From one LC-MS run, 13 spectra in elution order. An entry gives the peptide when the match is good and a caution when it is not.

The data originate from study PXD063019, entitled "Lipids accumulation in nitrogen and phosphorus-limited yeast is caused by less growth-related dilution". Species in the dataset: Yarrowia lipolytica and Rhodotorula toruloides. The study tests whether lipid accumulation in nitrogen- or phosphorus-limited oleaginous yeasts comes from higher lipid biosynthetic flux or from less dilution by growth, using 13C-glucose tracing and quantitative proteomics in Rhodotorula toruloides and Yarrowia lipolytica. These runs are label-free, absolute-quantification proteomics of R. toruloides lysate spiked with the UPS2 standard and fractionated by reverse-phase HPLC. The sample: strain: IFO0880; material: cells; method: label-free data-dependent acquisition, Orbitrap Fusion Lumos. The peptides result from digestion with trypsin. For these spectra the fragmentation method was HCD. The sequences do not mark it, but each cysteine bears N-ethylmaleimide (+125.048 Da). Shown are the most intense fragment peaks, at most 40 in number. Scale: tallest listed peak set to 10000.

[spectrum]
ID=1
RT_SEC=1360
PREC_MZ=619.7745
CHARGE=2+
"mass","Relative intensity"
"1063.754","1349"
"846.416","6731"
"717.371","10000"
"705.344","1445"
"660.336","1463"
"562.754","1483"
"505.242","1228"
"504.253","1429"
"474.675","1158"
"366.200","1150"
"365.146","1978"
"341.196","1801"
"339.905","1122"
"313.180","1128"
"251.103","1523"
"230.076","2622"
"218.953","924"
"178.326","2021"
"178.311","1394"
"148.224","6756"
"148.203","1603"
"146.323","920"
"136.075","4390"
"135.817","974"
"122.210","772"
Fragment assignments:
m/z 341.196: y3 +HGK
m/z 504.253: y4 +Y
m/z 660.336: y6 +GV
m/z 717.371: y7 +G
m/z 846.416: y8 +E
m/z 505.242: y9²⁺ +Y
m/z 562.754: y10²⁺ +D
m/z 230.076: b3 +GGD
m/z 136.075: Imm-Y
Leading candidate: GGDYEGGVYHGK (99%)
Mods: none
Intensity explained: 54%
Cleavages seen: 7 of 11
Order not shown by the fragments: G7-V8, H10-K12

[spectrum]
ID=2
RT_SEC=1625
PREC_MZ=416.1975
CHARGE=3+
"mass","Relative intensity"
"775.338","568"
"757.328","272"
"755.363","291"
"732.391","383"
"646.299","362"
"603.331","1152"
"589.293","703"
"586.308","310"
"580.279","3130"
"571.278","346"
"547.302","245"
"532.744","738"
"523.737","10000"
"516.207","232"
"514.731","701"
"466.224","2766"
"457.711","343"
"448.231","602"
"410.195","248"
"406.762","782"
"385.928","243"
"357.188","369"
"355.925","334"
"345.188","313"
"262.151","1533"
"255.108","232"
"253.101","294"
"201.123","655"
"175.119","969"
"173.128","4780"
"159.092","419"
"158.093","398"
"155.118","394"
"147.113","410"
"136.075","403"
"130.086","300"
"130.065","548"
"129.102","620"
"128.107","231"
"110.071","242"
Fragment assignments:
m/z 175.119: y1 +R
m/z 262.151: y2 +S
m/z 448.231: y3 +W
m/z 646.299: y5 +DT(-h2o)
m/z 775.338: y6 +E
m/z 466.224: y7²⁺ +R
m/z 523.737: y8²⁺ +D
m/z 580.279: y9²⁺ +L
m/z 201.123: b2 +SL
m/z 158.093: y1-NH3
m/z 757.328: y6-H2O
m/z 457.711: y7-NH3²⁺
m/z 514.731: y8-H2O²⁺
m/z 571.278: y9-H2O²⁺
m/z 173.128: a2
m/z 410.195: precursor-H2O³⁺
m/z 516.207: int DRED
m/z 159.092: Imm-W
Leading candidate: SLDREDT(-h2o)WSR (45%) or SLDRED(-h2o)TWSR (35%) or SLDRE(-h2o)DTWSR (10%)

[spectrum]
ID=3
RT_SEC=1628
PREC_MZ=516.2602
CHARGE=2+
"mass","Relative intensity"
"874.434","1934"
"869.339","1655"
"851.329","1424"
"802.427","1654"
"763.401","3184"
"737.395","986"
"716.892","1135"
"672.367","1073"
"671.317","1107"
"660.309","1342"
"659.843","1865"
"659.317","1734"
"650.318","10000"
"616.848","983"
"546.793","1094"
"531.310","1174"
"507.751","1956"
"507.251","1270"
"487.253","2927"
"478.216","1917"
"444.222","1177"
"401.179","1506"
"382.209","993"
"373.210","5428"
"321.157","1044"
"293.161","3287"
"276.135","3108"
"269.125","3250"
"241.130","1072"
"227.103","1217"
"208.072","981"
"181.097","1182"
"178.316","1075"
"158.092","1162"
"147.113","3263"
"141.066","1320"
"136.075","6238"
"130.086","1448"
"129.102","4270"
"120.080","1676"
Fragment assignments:
m/z 147.113: y1 +K
m/z 373.210: y3 +PE
m/z 487.253: y4 +N
m/z 650.318: y5 +Y
m/z 763.401: y6 +I
m/z 141.066: b2 +GT(-h2o)
m/z 269.125: b3 +Q
m/z 382.209: b4 +I
m/z 659.317: b6 +YN
m/z 129.102: y1-H2O
m/z 130.086: y1-NH3
m/z 874.434: y7-NH3
m/z 241.130: a3
m/z 507.751: precursor-NH3²⁺
m/z 227.103: int PE
m/z 136.075: Imm-Y
Leading candidate: GT(-h2o)QIYNPEK (90%)
Mods: dehydration on T2
Intensity explained: 59%
Cleavages seen: 6 of 8
Order not shown by the fragments: G1-T2, P7-E8

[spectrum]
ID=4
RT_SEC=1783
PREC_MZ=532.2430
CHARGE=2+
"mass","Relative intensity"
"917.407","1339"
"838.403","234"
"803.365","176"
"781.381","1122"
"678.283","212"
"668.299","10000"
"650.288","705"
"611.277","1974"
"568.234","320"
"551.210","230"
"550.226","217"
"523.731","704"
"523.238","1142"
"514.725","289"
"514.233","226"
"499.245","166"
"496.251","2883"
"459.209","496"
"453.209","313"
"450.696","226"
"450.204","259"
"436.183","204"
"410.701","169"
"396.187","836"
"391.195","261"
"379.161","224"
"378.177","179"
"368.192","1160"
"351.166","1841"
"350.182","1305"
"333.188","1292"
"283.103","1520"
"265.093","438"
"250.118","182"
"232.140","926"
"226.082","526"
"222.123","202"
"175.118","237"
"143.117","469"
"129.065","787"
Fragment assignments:
m/z 175.118: y1 +R
m/z 232.140: y2 +G
m/z 333.188: y3 +T
m/z 496.251: y4 +Y
m/z 611.277: y5 +D
m/z 668.299: y6 +G
m/z 781.381: y7 +L
m/z 391.195: y7²⁺
m/z 838.403: y8 +G
m/z 226.082: b2 +(pyro)-EN
m/z 283.103: b3 +G
m/z 396.187: b4 +L
m/z 453.209: b5 +G
m/z 568.234: b6 +D
m/z 650.288: y6-H2O
m/z 410.701: y8-H2O²⁺
m/z 265.093: b3-H2O
m/z 378.177: b4-H2O
m/z 379.161: b4-NH3
m/z 436.183: b5-NH3
m/z 550.226: b6-H2O
m/z 551.210: b6-NH3
m/z 368.192: a4
m/z 523.238: precursor-H2O²⁺
m/z 523.731: precursor-NH3²⁺
Leading candidate: (pyro)-ENGLGDYTGR (65%) or anything else (35%)

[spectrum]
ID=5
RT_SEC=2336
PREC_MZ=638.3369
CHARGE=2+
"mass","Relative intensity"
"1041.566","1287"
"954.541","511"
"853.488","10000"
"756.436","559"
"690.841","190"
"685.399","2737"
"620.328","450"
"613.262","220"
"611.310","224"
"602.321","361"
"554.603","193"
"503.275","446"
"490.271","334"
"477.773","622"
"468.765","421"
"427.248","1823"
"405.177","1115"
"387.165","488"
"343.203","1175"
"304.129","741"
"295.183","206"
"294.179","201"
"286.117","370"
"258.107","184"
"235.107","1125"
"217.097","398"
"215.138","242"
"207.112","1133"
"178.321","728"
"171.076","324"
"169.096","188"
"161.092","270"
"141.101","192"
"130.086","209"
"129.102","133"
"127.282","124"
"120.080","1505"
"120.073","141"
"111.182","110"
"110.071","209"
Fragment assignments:
m/z 685.399: y6
m/z 343.203: y6²⁺
m/z 756.436: y7 +A
m/z 853.488: y8 +P
m/z 427.248: y8²⁺
m/z 954.541: y9 +T
m/z 477.773: y9²⁺
m/z 1041.566: y10 +S
m/z 235.107: b2 +FS
m/z 468.765: y9-H2O²⁺
m/z 217.097: b2-H2O
m/z 304.129: b3-H2O
m/z 405.177: b4-H2O
m/z 207.112: a2
m/z 141.101: int PA-CO
m/z 169.096: int PA
m/z 215.138: int TL
m/z 120.080: Imm-F
Leading candidate: FSSTPAPQATLR (90%)
Mods: none
Intensity explained: 81%
Cleavages seen: 5 of 11
Order not shown by the fragments: F1-S2, P7-R12

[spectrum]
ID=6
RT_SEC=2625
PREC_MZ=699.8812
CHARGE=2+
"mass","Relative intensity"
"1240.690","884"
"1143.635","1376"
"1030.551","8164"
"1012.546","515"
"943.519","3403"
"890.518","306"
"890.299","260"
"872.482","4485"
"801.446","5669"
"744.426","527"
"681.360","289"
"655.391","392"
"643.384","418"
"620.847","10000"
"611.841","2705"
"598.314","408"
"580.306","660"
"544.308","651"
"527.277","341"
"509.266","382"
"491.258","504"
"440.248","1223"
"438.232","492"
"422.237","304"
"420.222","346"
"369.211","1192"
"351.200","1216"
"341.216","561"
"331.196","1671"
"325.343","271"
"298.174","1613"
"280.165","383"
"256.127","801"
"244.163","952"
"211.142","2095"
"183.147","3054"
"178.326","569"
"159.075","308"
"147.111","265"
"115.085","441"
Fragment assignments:
m/z 147.111: y1 +K
m/z 244.163: y2 +P
m/z 331.196: y3 +S
m/z 544.308: y5 +NV
m/z 643.384: y6 +V
m/z 744.426: y7 +T
m/z 801.446: y8 +G
m/z 872.482: y9 +A
m/z 943.519: y10 +A
m/z 1030.551: y11 +S
m/z 1143.635: y12 +L
m/z 1240.690: y13 +P
m/z 620.847: y13²⁺
m/z 159.075: b2 +SA
m/z 256.127: b3 +P
m/z 369.211: b4 +L
m/z 527.277: b6 +SA
m/z 598.314: b7 +A
m/z 1012.546: y11-H2O
m/z 611.841: y13-H2O²⁺
m/z 351.200: b4-H2O
m/z 438.232: b5-H2O
m/z 509.266: b6-H2O
m/z 580.306: b7-H2O
m/z 341.216: a4
m/z 183.147: int PL-CO
m/z 211.142: int PL
m/z 280.165: int PLS-H2O
m/z 298.174: int PLS
m/z 440.248: int PLSAA
Leading candidate: SAPLSAAGTVNVSPK (99%)
Mods: none
Intensity explained: 94%
Cleavages seen: 12 of 14
Order not shown by the fragments: S1-A2, N11-V12

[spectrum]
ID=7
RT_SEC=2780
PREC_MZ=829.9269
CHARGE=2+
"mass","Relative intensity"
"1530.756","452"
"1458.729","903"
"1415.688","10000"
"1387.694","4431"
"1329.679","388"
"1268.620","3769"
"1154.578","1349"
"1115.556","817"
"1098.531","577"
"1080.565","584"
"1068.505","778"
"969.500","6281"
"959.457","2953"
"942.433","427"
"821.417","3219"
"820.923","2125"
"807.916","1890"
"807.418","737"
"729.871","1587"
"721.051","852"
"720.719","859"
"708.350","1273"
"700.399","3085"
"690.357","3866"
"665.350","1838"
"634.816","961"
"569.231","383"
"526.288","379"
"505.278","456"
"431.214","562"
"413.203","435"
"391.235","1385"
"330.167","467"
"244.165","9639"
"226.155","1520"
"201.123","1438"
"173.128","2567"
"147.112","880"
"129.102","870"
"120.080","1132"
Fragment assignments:
m/z 147.112: y1 +K
m/z 244.165: y2 +P
m/z 391.235: y3 +F
m/z 505.278: y4 +N
m/z 690.357: y6 +GQ
m/z 959.457: y9 +PGD
m/z 1115.556: y10 +R
m/z 1329.679: y12 +TI
m/z 665.350: y12²⁺
m/z 1458.729: y13 +E
m/z 729.871: y13²⁺
m/z 201.123: b2 +TV
m/z 330.167: b3 +E
m/z 431.214: b4 +T
m/z 700.399: b6 +IR
m/z 969.500: b9 +PGD
m/z 1154.578: b11 +GQ
m/z 1268.620: b12 +N
m/z 634.816: b12²⁺
m/z 1415.688: b13 +F
m/z 708.350: b13²⁺
m/z 129.102: y1-H2O
m/z 226.155: y2-H2O
m/z 942.433: y9-NH3
m/z 1098.531: y10-NH3
m/z 413.203: b4-H2O
m/z 526.288: b5-H2O
m/z 173.128: a2
m/z 1387.694: a13
m/z 820.923: precursor-H2O²⁺
m/z 821.417: precursor-NH3²⁺
m/z 569.231: int PGDGQN
m/z 120.080: Imm-F
Leading candidate: TVETIRPGDGQNFPK (99%)
Mods: none
Intensity explained: 92%
Cleavages seen: 10 of 14
Order not shown by the fragments: T1-V2, P7-D9, G10-Q11

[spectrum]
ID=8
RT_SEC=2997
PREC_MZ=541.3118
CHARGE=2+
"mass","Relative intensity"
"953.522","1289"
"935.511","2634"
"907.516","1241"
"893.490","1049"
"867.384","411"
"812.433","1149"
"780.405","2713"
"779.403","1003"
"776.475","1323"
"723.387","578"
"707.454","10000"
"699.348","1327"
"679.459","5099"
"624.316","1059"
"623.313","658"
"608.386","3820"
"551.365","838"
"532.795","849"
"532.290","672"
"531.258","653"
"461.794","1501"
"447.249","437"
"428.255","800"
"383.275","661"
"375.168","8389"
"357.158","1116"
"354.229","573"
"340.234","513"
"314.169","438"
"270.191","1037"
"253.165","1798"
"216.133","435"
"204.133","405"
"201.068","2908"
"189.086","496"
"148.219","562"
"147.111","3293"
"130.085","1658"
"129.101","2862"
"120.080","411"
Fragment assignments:
m/z 147.111: y1 +K
m/z 375.168: y2 +C
m/z 531.258: y4 +GV
m/z 699.348: y6 +PA
m/z 812.433: y7 +L
m/z 270.191: b2 +LR
m/z 383.275: b3 +L
m/z 551.365: b5 +PA
m/z 608.386: b6 +G
m/z 707.454: b7 +V
m/z 354.229: b7²⁺
m/z 935.511: b8 +C
m/z 129.101: y1-H2O
m/z 130.085: y1-NH3
m/z 357.158: y2-H2O
m/z 253.165: b2-NH3
m/z 679.459: a7
m/z 907.516: a8
m/z 532.795: precursor-NH3²⁺
Leading candidate: LRLPAGVCK (99%)
Mods: only the fixed ones
Intensity explained: 71%
Cleavages seen: 6 of 8
Order not shown by the fragments: L1-R2, P4-A5

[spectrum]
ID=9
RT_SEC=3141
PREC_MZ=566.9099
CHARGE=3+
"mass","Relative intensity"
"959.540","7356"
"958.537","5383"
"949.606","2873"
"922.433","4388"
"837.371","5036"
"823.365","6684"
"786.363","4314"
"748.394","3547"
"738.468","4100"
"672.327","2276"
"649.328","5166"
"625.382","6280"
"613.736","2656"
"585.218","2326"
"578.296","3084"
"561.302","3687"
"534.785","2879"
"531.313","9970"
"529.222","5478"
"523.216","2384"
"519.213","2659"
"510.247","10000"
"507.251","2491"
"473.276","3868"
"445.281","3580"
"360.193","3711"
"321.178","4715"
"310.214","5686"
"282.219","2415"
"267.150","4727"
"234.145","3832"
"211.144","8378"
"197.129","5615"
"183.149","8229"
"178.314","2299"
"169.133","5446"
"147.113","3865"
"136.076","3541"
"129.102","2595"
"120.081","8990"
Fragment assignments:
m/z 147.113: y1 +K
m/z 234.145: y2 +S
m/z 321.178: y3 +S
m/z 531.313: y5 +PL
m/z 613.736: y11²⁺
m/z 211.144: b2 +LP
m/z 310.214: b3 +V
m/z 473.276: b4 +Y
m/z 129.102: y1-H2O
m/z 183.149: a2
m/z 282.219: a3
m/z 445.281: a4
m/z 360.193: int PVY
m/z 136.076: Imm-Y
Leading candidate: LPVYPSDNNDPLSSK with an iron(III) ion in place of three protons (+52.911 Da) (unlocalised) (90%)

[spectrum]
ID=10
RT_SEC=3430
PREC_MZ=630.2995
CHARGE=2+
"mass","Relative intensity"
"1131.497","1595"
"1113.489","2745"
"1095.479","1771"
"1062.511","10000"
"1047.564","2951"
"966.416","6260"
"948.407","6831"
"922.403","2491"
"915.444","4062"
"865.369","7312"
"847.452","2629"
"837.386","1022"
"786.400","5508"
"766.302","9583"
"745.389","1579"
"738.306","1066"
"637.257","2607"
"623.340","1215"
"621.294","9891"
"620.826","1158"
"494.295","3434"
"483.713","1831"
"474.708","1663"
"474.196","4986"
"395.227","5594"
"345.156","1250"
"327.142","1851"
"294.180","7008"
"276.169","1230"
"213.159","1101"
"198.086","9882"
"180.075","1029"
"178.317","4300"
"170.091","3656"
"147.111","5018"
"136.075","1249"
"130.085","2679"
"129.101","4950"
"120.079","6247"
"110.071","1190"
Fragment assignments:
m/z 147.111: y1 +K
m/z 294.180: y2 +F
m/z 395.227: y3 +T
m/z 494.295: y4 +V
m/z 623.340: y5 +E
m/z 786.400: y6 +Y
m/z 915.444: y7 +E
m/z 1062.511: y8 +F
m/z 198.086: b2 +QS(-h2o)
m/z 345.156: b3 +F
m/z 474.196: b4 +E
m/z 637.257: b5 +Y
m/z 766.302: b6 +E
m/z 865.369: b7 +V
m/z 966.416: b8 +T
m/z 1113.489: b9 +F
m/z 129.101: y1-H2O
m/z 130.085: y1-NH3
m/z 276.169: y2-H2O
m/z 180.075: b2-H2O
m/z 327.142: b3-H2O
m/z 948.407: b8-H2O
m/z 1095.479: b9-H2O
m/z 170.091: a2
m/z 738.306: a6
m/z 621.294: precursor-H2O²⁺
m/z 120.079: Imm-F
m/z 136.075: Imm-Y
Leading candidate: QS(-h2o)FEYEVTFK (90%)
Mods: dehydration on S2
Intensity explained: 85%
Cleavages seen: 8 of 9
Order not shown by the fragments: Q1-S2

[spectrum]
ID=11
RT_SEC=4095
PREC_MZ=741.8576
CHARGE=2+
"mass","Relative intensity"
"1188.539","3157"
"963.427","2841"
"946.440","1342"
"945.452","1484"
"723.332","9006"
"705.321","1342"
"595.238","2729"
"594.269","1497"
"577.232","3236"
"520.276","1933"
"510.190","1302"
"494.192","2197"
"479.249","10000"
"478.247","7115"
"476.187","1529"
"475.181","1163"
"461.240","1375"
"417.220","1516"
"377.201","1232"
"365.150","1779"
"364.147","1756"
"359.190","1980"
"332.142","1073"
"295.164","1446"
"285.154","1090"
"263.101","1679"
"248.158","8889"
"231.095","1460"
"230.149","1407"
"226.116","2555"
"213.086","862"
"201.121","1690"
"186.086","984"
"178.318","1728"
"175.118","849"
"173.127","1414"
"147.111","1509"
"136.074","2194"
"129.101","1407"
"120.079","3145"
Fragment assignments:
m/z 295.164: y2 +IY
m/z 520.276: y4 +PQ
m/z 285.154: b3 +VAN
m/z 963.427: b9
m/z 1188.539: b11 +PQ
m/z 136.074: Imm-Y
Leading candidate: VANYLGEDTPQIY (50%) or anything else (50%)

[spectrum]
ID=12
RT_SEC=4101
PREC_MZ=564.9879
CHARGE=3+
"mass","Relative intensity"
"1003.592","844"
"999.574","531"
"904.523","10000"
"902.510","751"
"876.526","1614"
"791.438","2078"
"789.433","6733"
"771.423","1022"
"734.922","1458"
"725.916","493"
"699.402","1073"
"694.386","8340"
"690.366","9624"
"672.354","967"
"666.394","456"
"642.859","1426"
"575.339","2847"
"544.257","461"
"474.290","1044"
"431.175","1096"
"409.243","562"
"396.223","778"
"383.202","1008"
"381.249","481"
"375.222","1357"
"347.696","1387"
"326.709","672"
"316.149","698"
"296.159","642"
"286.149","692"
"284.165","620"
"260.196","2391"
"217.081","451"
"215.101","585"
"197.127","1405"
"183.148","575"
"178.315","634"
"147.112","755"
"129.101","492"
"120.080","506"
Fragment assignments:
m/z 147.112: y1 +K
m/z 260.196: y2 +L
m/z 375.222: y3 +D
m/z 474.290: y4 +V
m/z 575.339: y5 +T
m/z 690.366: y6 +D
m/z 789.433: y7 +V
m/z 902.510: y8 +L
m/z 999.574: y9 +P
m/z 642.859: y11²⁺ +RE
m/z 699.402: y12²⁺ +L
m/z 734.922: y13²⁺ +A
m/z 296.159: b3 +(pyro)-EIA
m/z 409.243: b4 +L
m/z 694.386: b6 +RE
m/z 347.696: b6²⁺
m/z 791.438: b7 +P
m/z 396.223: b7²⁺
m/z 904.523: b8 +L
m/z 1003.592: b9 +V
m/z 129.101: y1-H2O
m/z 672.354: y6-H2O
m/z 771.423: y7-H2O
m/z 725.916: y13-H2O²⁺
m/z 197.127: a2
m/z 381.249: a4
m/z 666.394: a6
m/z 876.526: a8
m/z 215.101: int VD
m/z 217.081: int DT
m/z 286.149: int RE
m/z 316.149: int VDT
m/z 383.202: int REP
m/z 431.175: int DTVD
Leading candidate: (pyro)-EIALREPLVDTVDLK (75%) or anything else (25%)

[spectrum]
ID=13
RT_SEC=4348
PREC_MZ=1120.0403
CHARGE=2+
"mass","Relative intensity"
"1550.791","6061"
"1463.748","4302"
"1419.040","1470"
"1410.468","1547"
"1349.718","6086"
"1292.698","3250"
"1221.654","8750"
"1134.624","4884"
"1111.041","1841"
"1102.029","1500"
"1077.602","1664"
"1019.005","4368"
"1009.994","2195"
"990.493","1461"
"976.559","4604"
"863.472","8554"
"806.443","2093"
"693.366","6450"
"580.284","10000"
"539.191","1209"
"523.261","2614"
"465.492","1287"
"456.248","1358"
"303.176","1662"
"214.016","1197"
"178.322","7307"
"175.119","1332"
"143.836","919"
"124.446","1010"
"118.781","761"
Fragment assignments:
m/z 175.119: y1 +R
m/z 303.176: y2 +Q
m/z 523.261: y4 +GY
m/z 580.284: y5 +G
m/z 693.366: y6 +L
m/z 806.443: y7 +L
m/z 863.472: y8 +G
m/z 976.559: y9 +L
m/z 1077.602: y10 +T
m/z 1134.624: y11 +G
m/z 1221.654: y12 +S
m/z 1292.698: y13 +A
m/z 1349.718: y14 +G
m/z 1463.748: y15 +N
m/z 1550.791: y16 +S
m/z 990.493: y21²⁺
m/z 1019.005: y22²⁺ +G
m/z 1009.994: y22-H2O²⁺
m/z 1111.041: precursor-H2O²⁺
Leading candidate: AMGGSN(deam)GLSNGASGTLGLLGGYQR (90%)
Mods: deamidation on N6
Intensity explained: 81%
Cleavages seen: 17 of 23
Order not shown by the fragments: A1-M2, G4-L8, G21-Y22